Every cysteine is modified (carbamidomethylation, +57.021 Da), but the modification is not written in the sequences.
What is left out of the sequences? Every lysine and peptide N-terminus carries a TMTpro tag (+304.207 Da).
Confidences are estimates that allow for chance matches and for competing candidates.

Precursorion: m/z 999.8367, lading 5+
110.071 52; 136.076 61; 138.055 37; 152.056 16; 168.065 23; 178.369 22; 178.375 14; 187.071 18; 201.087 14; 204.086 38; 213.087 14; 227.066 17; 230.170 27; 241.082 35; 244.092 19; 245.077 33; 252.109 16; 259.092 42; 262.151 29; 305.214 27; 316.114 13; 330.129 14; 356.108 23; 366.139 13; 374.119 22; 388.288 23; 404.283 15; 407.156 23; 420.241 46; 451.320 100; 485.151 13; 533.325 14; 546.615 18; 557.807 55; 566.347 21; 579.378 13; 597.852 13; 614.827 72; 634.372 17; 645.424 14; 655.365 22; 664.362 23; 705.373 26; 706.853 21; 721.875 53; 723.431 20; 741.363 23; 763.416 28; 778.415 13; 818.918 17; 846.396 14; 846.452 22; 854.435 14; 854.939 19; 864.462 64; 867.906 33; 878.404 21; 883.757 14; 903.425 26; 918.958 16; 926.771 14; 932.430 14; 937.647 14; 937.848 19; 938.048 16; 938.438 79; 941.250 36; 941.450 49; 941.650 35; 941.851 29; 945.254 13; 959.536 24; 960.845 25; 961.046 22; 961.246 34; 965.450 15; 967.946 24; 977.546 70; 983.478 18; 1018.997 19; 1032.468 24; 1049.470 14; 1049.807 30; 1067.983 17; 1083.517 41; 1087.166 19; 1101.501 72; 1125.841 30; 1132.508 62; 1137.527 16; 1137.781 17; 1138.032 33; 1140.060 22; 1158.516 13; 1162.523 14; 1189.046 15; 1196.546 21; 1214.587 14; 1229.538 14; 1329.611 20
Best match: SLEETLHNVDLS[Phospho]S[Phospho]DDELPRDEEALEDS[Phospho]AEEKMEESR
Reliability: weak
Alternatives: nothing close
Measured neutral mass: 4994.147 Da
Fragment annotation:
* 614.827 = b8++
* 977.546 = b6
* 864.462 = b5
* 1132.508 = b17-H3PO4++
* 557.807 = b7++
* 721.875 = b10++
* 110.071 = imm H
* 262.151 = y2
* 763.416 = b4
* 305.214 = tag ion
* 959.536 = b6-H2O
* 741.363 = y10-H3PO4++
* 664.362 = b9++
* 356.108 = DEE-H2O internal
* 374.119 = DEE internal
* 846.452 = b5-H2O
* 706.853 = y9++
* 634.372 = b3
* 252.109 = y4-NH3++
* 330.129 = EEA internal
* 778.415 = b11++

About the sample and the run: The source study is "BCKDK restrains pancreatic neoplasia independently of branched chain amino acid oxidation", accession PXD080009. Organism: Mus musculus. Recorded for this sample: material: pancreas tissue; extract: phosphopeptide enrichment (Fe-NTA). Peptides were generated by digestion with trypsin. Acquired on Orbitrap Fusion Lumos with HCD.